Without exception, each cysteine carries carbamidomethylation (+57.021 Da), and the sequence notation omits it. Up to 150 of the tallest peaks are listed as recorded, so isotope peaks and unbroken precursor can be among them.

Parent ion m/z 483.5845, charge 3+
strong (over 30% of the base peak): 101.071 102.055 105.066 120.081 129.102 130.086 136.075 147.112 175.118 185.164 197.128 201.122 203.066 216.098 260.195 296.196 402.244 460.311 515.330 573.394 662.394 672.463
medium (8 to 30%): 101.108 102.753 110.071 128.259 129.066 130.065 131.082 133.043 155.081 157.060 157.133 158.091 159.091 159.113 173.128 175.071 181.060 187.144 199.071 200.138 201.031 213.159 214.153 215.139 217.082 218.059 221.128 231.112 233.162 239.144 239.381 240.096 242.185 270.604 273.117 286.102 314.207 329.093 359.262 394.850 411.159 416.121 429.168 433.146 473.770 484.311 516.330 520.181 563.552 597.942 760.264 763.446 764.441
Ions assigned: 147.112 = y(1); 260.195 = y(2); 359.262 = y(3); 460.311 = y(4); 573.394 = y(5); 672.463 = y(6); 216.098 = b(2); 273.117 = b(3); 433.146 = b(4); 520.181 = b(5); 129.102 = y(1)-H2O; 130.086 = y(1)-NH3; 242.185 = y(2)-H2O; 199.071 = b(2)-NH3; 416.121 = b(4)-NH3; 760.264 = b(7)-NH3; 296.196 = internal VLT-H2O; 314.207 = internal VLT; 101.071 = imm(Q); 101.108 = imm(K); 102.055 = imm(E); 133.043 = imm(C(cam))
Assignment: SQGCSEQVLTVLK, secure, 99%
Theoretical neutral mass: 1447.7341 Da | Precursor error: -1.7 ppm | Matched intensity: 42% | Bonds covered: 10 of 12 | From protein: DNA-dependent protein kinase catalytic subunit (PRKDC, P78527) | Position in protein: 3290-3302 | Species: Homo sapiens

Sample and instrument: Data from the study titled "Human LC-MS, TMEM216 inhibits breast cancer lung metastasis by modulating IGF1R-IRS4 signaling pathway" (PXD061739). Sample species: Homo sapiens. The sample: strain: 293FT; material: cells; genotype: Flag-TMEM216 expression; treatment: Flag pull-down, bait TMEM216; extract: anti-Flag affinity eluate, SDS-PAGE gel band. Proteolysis: trypsin. Precursors were fragmented using HCD; instrument: Q Exactive.